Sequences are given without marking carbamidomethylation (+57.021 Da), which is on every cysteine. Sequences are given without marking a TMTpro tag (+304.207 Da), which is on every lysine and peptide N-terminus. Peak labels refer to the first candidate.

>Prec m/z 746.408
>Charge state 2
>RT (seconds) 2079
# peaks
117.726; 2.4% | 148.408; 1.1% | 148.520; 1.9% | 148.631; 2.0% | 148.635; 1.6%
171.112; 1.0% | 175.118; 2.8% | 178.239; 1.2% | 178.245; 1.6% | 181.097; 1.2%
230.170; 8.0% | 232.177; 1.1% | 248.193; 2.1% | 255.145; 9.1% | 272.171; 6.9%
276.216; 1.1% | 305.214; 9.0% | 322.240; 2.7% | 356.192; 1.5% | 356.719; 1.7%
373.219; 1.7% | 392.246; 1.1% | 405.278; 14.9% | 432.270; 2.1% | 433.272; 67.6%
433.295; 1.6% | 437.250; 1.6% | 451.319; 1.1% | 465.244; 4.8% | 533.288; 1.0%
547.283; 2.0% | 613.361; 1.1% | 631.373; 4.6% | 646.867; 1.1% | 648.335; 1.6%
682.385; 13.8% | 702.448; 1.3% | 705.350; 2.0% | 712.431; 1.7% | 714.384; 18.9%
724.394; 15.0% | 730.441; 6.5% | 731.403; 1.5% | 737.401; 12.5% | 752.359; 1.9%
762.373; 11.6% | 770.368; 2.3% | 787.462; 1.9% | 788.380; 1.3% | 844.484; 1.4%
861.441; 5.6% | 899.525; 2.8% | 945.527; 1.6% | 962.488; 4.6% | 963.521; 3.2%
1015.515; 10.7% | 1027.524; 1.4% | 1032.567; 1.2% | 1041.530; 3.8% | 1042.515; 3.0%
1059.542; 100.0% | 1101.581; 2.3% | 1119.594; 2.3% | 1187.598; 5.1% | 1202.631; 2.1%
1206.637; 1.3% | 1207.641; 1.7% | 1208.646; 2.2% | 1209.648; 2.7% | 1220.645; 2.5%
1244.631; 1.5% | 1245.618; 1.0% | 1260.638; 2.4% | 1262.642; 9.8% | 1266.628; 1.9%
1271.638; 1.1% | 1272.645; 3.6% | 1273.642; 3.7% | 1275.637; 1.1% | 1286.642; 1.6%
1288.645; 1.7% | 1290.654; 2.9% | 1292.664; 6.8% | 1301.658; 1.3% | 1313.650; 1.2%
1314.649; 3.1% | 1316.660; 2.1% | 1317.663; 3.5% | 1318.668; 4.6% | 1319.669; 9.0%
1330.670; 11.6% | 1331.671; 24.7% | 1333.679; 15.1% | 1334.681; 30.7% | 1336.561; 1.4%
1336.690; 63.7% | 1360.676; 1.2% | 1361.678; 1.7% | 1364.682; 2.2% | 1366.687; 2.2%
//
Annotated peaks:
175.118 y1 +R
272.171 y2 +P
373.219 y3 +T
547.283 y5 +SS
648.335 y6 +T
705.350 y7 +G
762.373 y8 +G
861.441 y9 +V
962.488 y10 +T
1059.542 y11 +P
433.272 b1 +Q
631.373 b3 +PT
730.441 b4 +V
787.462 b5 +G
844.484 b6 +G
945.527 b7 +T
1032.567 b8 +S
1119.594 b9 +S
1220.645 b10 +T
255.145 y2-NH3
356.192 y3-NH3
1041.530 y11-H2O
1042.515 y11-NH3
613.361 b3-H2O
712.431 b4-H2O
1101.581 b9-H2O
1202.631 b10-H2O
405.278 a1
702.448 a4
737.401 precursor-H2O++
305.214 tag ion
Proposed peptide: QPTVGGTSSTPR
Certainty: 0.99
Modified residues: only the fixed ones
Monoisotopic mass: 1490.8014 Da
Cleavages seen: 11 of 11
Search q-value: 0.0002
Protein: AT-rich interactive domain-containing protein 2 (ARID2, Q68CP9)
Location: 1717-1728
Measured neutral mass: 1490.801 Da
Order not shown by the fragments: none

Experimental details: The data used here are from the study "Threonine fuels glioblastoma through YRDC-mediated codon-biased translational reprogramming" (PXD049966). Species: Homo sapiens. Cell pellets lysed in NP-40 buffer with protease and phosphatase inhibitors; 50 µg protein trypsin-digested, TMTpro labelled, fractionated, and analysed on an Orbitrap Fusion Lumos with MS2 acquisition. The sample: strain: GSC456; material: glioblastoma stem cells; health: glioblastoma; fraction: 04. The sample was digested using trypsin. Peptides were fragmented with HCD and the spectra were recorded on Orbitrap Fusion Lumos.